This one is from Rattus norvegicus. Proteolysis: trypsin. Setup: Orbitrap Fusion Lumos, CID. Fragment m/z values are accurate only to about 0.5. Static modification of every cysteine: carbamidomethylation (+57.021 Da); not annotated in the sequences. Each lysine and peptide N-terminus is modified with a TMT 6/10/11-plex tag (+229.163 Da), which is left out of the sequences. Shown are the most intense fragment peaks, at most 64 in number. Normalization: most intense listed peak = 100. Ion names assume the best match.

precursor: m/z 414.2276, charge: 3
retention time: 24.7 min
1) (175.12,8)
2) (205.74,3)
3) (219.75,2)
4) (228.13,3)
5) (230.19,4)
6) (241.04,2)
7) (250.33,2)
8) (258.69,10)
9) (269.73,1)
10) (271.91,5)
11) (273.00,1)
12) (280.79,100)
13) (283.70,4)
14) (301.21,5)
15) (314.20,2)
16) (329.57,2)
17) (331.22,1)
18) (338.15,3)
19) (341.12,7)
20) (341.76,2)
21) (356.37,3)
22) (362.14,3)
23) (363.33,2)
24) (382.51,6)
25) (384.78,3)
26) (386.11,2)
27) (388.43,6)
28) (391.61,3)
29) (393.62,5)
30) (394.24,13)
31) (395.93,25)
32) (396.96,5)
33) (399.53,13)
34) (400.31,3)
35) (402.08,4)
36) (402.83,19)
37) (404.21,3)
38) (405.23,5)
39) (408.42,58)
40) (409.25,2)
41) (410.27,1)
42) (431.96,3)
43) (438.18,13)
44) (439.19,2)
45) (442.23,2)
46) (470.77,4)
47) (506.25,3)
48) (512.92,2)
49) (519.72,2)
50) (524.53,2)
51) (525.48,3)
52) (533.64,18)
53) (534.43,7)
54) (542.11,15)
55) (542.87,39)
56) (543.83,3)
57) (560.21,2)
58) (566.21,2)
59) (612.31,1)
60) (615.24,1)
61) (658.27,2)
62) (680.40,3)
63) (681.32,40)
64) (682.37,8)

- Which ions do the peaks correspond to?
  m/z 175.12: y1 +R
m/z 280.79: y4^2 +TQR
m/z 338.15: y5^2 +D
m/z 470.77: y7^2 +HQ
m/z 301.21: b1 +A
m/z 438.18: b2 +H
m/z 566.21: b3 +Q
m/z 681.32: b4 +D
m/z 533.64: b7^2 +TQR
m/z 408.42: precursor-H2O^3
m/z 439.19: b2 iso1
m/z 682.37: b4 iso1

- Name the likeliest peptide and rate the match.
  AHQDTQRR - 0.99

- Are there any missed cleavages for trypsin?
  1, namely after R7.

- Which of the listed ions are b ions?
  b1, b2, b3, b4 and b7.